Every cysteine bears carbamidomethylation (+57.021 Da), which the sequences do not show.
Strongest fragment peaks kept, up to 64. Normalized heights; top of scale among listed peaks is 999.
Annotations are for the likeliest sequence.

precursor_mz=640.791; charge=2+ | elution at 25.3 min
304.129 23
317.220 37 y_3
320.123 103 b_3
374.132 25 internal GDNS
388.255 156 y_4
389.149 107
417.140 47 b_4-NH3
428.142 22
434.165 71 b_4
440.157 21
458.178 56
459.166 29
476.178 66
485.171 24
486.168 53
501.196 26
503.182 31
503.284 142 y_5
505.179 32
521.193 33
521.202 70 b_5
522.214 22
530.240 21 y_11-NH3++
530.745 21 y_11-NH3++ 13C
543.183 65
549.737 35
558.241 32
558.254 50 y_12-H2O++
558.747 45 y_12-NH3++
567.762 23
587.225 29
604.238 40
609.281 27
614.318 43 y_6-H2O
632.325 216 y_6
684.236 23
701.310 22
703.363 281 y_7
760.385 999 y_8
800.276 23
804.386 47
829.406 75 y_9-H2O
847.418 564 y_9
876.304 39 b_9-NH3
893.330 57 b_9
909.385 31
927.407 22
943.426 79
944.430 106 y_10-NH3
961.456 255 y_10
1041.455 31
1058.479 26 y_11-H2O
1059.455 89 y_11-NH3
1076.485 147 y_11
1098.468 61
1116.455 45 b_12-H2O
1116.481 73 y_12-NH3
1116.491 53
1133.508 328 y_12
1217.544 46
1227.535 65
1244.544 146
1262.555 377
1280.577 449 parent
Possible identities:
  FGDNSGAEDAGLK (secure, 99%)
Modifications: none; Formula: C53H81N15O22; Calculated monoisotopic mass: 1279.5681 Da; Explained intensity: 72%; Observed mass: 1279.567 Da; Stretches of unproven order: G11-K13

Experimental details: Biological source: Chryseobacterium nematophagum. Recorded for this sample: material: culture supernatant (secreted proteins); genotype: wild type; time: overnight culture; extract: TCA precipitation. Proteolysis was carried out with trypsin. Spectra from timsTOF HT.